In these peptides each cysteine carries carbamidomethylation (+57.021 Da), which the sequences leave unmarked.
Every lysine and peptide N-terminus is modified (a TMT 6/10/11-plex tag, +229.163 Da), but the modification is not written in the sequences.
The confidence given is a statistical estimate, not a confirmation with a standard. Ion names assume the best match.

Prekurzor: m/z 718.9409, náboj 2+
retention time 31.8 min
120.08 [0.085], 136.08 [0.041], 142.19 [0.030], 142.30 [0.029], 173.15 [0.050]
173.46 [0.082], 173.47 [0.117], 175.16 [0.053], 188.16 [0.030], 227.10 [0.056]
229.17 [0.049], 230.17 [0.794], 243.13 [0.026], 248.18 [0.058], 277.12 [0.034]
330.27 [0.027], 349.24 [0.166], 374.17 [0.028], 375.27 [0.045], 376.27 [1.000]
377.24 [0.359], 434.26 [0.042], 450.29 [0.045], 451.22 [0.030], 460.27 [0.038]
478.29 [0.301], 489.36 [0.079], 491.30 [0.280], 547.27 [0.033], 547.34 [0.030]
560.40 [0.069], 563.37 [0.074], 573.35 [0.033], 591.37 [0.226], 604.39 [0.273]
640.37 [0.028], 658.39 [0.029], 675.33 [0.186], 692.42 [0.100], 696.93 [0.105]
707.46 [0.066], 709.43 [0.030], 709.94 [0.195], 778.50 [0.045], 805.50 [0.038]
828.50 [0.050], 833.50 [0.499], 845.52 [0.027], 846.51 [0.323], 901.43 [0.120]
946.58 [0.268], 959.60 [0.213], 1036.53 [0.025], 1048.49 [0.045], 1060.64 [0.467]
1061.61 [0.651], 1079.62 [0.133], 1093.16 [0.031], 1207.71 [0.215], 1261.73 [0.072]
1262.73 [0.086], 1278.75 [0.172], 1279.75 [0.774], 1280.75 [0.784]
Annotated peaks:
376.27 y(1) +K
491.30 y(2) +D
604.39 y(3) +I
846.51 y(5) +EL
959.60 y(6) +L
1060.64 y(7) +T
377.24 b(1) +F
478.29 b(2) +T
591.37 b(3) +L
833.50 b(5) +EL
946.58 b(6) +I
1061.61 b(7) +D
828.50 y(5)-H2O
460.27 b(2)-H2O
573.35 b(3)-H2O
349.24 a(1)
450.29 a(2)
563.37 a(3)
805.50 a(5)
709.94 parent-H2O^2+
243.13 int(LE)
120.08 immonium F
230.17 whole tag
Likeliest peptide: FTLELIDK (0.99)
Share of listed intensity explained: 61%; Backbone bonds with an ion: 6 of 7; Protein match: Aminopeptidase (CTHT_0020550, G0S3C8); Order not shown by the fragments: E4-L5

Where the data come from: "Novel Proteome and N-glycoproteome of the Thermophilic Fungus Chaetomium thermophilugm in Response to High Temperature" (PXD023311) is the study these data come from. The sample analysed here came from Thermochaetoides thermophila. Experimental condition: strain: CGMCC 3.17990; material: mycelium; medium: CCM medium; time: 3 days growth; temperature: 30, 50 and 55 °C mixed in one TMT set; fraction: 9. Protease: trypsin. Setup: Q Exactive Plus, HCD.